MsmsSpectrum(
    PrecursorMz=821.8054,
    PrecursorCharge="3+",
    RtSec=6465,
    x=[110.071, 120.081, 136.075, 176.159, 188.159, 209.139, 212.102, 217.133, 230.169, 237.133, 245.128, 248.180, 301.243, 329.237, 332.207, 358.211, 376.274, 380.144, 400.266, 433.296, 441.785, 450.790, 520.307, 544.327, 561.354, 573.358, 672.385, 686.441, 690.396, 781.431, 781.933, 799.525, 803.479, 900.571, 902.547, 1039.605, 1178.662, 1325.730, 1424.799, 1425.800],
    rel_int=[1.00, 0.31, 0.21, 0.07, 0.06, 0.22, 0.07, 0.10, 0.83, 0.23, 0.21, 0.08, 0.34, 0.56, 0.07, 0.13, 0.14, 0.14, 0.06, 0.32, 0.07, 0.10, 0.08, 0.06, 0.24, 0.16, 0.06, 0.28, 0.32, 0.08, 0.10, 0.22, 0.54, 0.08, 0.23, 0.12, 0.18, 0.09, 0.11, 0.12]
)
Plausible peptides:
  [+229.1629]-VPFILTYDFVHVIQ[+0.9840]QGK[+229.1629] [98%]
Modifications: a TMT 6/10/11-plex tag on the N-terminus, deamidation on Q14 and a TMT 6/10/11-plex tag on K17 | Molecular formula: C113[13C]8H185N23[15N]2O29 | Theoretical neutral mass: 2462.3979 Da | Mass error: -1.4 ppm | Bond coverage: 14 of 16 | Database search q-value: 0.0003 | Precursor neutral mass: 2462.394 Da
Peaks accounted for: 110.071: imm. H; 120.081: imm. F; 136.075: imm. Y; 209.139: int. VH-CO; 217.133: int. PF-CO; 230.169: intact tag; 237.133: int. VH; 245.128: int. PF; 301.243: a1; 329.237: b1; 358.211: int. PFI; 376.274: y1; 380.144: int. TYD; 433.296: y2; 520.307: y7²⁺; 544.327: y3-NH3; 561.354: y3; 573.358: b3; 672.385: y4-H2O; 686.441: b4; 690.396: y4; 781.431: b11²⁺; 781.933: b11²⁺ M+1; 799.525: b5; 803.479: y5; 900.571: b6; 902.547: y6; 1039.605: y7; 1178.662: b8; 1325.730: b9; 1424.799: b10; 1425.800: b10 M+1

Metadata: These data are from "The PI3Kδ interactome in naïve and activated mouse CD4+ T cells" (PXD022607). Species: Mus musculus. Conditions of this sample: material: CD4+ T cell blasts; extract: streptavidin affinity purification; mixed: p110δ-AviTag vs control pull-down, unstimulated vs TCR-stimulated. Digestion protease: trypsin. How were the spectra acquired? On Q Exactive Plus, using HCD.